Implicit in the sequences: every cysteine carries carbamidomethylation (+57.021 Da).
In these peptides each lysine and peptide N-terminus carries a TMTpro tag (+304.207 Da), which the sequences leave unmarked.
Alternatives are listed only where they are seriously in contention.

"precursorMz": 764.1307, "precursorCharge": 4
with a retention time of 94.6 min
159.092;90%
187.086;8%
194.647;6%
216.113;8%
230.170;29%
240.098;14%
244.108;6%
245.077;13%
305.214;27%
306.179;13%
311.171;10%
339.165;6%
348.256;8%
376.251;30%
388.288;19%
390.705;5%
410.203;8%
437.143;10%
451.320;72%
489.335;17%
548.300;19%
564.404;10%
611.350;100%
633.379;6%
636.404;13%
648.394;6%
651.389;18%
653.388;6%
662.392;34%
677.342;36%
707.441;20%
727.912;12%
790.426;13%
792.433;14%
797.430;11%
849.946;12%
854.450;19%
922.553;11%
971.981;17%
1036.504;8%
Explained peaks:
451.32  y(1) +K
611.35  y(2) +C
306.18  y(2)++
797.43  y(3) +W
854.45  y(4) +G
376.25  b(1) +A
548.30  b(3) +GD
677.34  b(4) +E
790.43  b(5) +L
662.39  b(7)++ +TK
727.91  b(8)++ +M
792.43  b(9)++ +E
849.95  b(10)++ +D
971.98  b(12)++ +ED
1036.50  b(13)++ +E
390.71  y(3)-NH3++
653.39  b(7)-H2O++
348.26  a(1)
216.11  internal-GW-CO
244.11  internal-GW
245.08  internal-DE
159.09  imm W
305.21  whole tag
Proposed peptide: AGDELTKMEDEDEQGWCK (99%)
Calculated monoisotopic mass: 3052.4939 Da
Intensity explained: 73%
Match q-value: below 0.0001
Neutral mass: 3052.494 Da
Order not fixed by the main ion series: G2-D3, T6-K7, E11-D12

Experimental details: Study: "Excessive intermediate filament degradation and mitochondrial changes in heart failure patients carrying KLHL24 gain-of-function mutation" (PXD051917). Material from Homo sapiens was analysed. Digestion was done with trypsin. Mass spectrometer Orbitrap Exploris 480, fragmentation HCD.